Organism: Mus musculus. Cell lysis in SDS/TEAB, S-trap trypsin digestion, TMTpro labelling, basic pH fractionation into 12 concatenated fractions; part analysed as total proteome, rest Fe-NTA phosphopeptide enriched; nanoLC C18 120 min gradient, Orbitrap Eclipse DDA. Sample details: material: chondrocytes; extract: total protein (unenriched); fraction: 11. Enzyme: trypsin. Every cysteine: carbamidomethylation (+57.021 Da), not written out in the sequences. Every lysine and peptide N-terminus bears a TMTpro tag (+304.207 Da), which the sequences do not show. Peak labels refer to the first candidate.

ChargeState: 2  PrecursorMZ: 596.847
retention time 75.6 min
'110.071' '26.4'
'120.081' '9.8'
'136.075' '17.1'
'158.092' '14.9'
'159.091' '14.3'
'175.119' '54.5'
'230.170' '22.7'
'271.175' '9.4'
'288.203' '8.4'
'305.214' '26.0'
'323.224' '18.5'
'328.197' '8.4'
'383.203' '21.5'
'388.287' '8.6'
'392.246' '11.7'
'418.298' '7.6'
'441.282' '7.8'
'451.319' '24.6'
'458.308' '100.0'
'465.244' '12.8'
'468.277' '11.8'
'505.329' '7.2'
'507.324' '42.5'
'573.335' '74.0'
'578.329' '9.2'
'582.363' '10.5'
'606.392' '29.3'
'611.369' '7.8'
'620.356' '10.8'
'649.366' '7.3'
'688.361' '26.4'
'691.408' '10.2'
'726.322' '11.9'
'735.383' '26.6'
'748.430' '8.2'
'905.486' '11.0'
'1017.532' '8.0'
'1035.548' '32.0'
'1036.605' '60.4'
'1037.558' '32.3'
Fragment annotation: 175.119 y1, 288.203 y2, 458.308 y4, 573.335 y5, 688.361 y6, 392.246 b1, 505.329 b2, 620.356 b3, 735.383 b4, 905.486 b6, 158.092 y1-NH3, 271.175 y2-NH3, 328.197 y3-NH3, 441.282 y4-NH3, 305.214 tag ion
Leading candidate: SLN[Deamidated]DLGLR
Estimated confidence: 0.99
PTMs: deamidation on N3; Elemental formula: C45[13C]7H90N12[15N]2O17; Monoisotopic mass: 1191.6784 Da; Bond coverage: 6 of 7; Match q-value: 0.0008; Protein match: Cordon-bleu protein-like 1 (Cobll1, Q3UMF0); Observed mass: 1191.679 Da; Residues the ladder does not order: L5-G6